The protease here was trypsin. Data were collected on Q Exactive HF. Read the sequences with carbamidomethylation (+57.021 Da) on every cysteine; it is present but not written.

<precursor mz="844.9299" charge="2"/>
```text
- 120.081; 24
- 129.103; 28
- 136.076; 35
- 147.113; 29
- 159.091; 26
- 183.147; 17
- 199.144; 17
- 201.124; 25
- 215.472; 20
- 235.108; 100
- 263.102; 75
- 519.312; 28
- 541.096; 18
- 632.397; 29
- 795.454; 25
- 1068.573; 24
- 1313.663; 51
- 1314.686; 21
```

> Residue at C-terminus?
K, lysine.

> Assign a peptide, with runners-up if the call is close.
DFLSGTCLYLTSLAK
Probability: 0.99

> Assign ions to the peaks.
immonium F: 120.081
y(1)-H2O+: 129.103
immonium Y: 136.076
y(1)+: 147.113
y(2)-NH3+: 201.124
a(2)+: 235.108
b(2)+: 263.102
y(5)+: 519.312
y(6)+: 632.397
y(7)+: 795.454
y(9)+: 1068.573
y(12)+: 1313.663

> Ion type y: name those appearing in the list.
y1, y5, y6, y7, y9 and y12.

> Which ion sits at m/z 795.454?
The ion y(7)+ accounts for m/z 795.454: the last 7 residues (YLTSLAK), charge 1+.

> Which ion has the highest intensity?
The peak at m/z 235.108 belongs to a(2)+, i.e. the first 2 residues (DF), charge 1+, minus CO.